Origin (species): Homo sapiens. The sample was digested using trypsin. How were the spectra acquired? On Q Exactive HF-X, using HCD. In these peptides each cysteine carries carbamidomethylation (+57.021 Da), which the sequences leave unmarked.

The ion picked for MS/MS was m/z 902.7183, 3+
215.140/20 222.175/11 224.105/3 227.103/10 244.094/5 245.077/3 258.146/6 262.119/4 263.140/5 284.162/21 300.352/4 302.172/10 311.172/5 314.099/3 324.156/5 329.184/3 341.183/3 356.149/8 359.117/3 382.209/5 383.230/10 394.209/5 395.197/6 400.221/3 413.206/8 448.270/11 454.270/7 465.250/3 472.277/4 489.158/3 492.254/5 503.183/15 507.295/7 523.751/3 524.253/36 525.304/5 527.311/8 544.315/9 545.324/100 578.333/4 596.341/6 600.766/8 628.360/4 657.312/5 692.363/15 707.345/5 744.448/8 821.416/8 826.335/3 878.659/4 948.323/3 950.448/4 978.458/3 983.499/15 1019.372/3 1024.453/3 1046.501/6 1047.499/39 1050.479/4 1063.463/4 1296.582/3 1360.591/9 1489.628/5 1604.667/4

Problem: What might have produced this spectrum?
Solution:
#1 TLSVAAAFNEDEDS[+79.9663]EPEEM[+15.9949]PPEAK[+4.0251] | firm

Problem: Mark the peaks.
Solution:
545.324  y5
1047.499  y9
524.253  y9^2+
284.162  b3-H2O
215.140  b2
692.363  y6
503.183  int. PEEM[+15.9949]
983.499  y9-CH4SO
222.175  y2
448.270  y4
302.172  b3
227.103  int. EP
383.230  b4-H2O
1360.591  y12-H3PO4
356.149  int. EPE
527.311  y5-H2O
454.270  b5-H2O
596.341  b7-H2O
258.146  int. SVA
395.197  int. PPEA
1489.628  y13-H3PO4
244.094  int. NE
525.304  b6-H2O
324.156  int. PPE
492.254  y9-CH4SO^2+
950.448  y8
262.119  int. FN
472.277  b5
1604.667  y14-H3PO4
628.360  y6-CH4SO
329.184  int. SVAA
245.077  int. ED

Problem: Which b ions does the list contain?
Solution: b2, b3 and b5.